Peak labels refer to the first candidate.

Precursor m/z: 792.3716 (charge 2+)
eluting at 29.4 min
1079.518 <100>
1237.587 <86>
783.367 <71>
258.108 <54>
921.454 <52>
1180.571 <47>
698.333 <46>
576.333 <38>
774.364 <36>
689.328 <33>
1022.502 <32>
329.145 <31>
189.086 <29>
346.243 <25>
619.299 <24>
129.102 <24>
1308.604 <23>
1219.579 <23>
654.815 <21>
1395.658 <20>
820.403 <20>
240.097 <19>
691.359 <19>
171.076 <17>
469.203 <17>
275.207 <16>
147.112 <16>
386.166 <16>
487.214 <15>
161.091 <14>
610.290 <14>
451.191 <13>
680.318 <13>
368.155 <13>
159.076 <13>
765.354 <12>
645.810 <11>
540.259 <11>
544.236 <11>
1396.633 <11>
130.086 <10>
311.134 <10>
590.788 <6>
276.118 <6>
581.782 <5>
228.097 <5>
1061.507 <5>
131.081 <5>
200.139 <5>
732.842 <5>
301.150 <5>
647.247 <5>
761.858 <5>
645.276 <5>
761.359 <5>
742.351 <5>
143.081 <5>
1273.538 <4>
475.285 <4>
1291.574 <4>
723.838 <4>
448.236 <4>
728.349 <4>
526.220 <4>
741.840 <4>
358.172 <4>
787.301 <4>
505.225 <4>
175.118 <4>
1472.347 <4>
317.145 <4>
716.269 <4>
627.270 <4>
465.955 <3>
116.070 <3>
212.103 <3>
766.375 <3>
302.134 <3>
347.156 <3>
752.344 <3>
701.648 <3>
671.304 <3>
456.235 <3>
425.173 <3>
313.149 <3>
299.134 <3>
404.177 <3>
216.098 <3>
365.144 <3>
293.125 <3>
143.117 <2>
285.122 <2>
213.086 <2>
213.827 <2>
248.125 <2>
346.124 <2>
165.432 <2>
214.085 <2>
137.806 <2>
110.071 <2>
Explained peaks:
129.102 → y1-18
130.086 → y1-17
131.081 → internal SA-28
147.112 → y1
159.076 → internal SA
161.091 → a2
171.076 → b2-18
189.086 → b2
200.139 → internal AK
216.098 → internal SAG
248.125 → a3
258.108 → b3-18
275.207 → y2
276.118 → b3
302.134 → internal TEA
317.145 → internal SAGT
329.145 → b4-18
346.124 → internal TED
346.243 → y3
347.156 → b4
386.166 → b5-18
404.177 → b5
475.285 → y4
487.214 → b6-18
505.225 → b6
540.259 → y10^2
544.236 → b7-18
576.333 → y5
581.782 → y11-18^2
590.788 → y11^2
610.290 → y12-18^2
619.299 → y12^2
645.276 → b8-18
645.810 → y13-18^2
654.815 → y13^2
689.328 → y14-18^2
691.359 → y6
698.333 → y14^2
732.842 → y15-18^2
741.840 → y15^2
783.367 → p-18^2
820.403 → y7
921.454 → y8
1022.502 → y9
1061.507 → y10-18
1079.518 → y10
1180.571 → y11
1219.579 → y12-18
1237.587 → y12
1395.658 → y14
Rank 1: TSSAGTGTTEDTEAKK
Est. probability: 99%
Alternative assignments: none
Modified residues: none | Precursor error: -2.3 ppm | Share of listed intensity explained: 77% | Cleavages seen: 15 of 15 | Protein match: SAP domain-containing ribonucleoprotein (SARNP, P82979) | Protein positions: 185-200 | Neutral mass: 1582.729 Da | Stretches of unproven order: none

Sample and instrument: Sample from Homo sapiens. Acquired with HCD fragmentation.